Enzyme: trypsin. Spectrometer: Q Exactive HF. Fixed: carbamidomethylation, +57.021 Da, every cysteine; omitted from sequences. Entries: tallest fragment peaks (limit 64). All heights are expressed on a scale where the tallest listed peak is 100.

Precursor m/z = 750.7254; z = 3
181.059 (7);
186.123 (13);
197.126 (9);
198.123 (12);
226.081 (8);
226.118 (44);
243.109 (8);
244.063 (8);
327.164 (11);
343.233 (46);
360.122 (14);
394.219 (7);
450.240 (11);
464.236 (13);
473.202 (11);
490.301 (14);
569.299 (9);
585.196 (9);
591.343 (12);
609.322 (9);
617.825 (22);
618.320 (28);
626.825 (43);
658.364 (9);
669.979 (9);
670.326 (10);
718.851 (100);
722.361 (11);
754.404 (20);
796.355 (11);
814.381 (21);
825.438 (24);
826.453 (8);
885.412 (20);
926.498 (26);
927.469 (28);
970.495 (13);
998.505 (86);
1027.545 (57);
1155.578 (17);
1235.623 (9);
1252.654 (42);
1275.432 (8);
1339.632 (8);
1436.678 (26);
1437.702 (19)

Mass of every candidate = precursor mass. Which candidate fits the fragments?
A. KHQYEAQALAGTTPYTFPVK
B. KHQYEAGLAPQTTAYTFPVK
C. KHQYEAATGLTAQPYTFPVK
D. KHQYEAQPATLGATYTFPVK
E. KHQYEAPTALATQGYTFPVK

Answer: B

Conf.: almost certain
Peak assignments:
ion	m/z
int. PV	197.126
int. PQ-CO	198.123
int. PQ	226.118
int. PQT	327.164
y3	343.233
b3	394.219
b8(2+)	464.236
y4	490.301
y10-H2O(2+)	569.299
y5	591.343
y11-H2O(2+)	617.825
y11-NH3(2+)	618.320
y11(2+)	626.825
y6	754.404
b7	814.381
y7	825.438
y8	926.498
b8	927.469
b9	998.505
y9	1027.545
y11-NH3	1235.623
y11	1252.654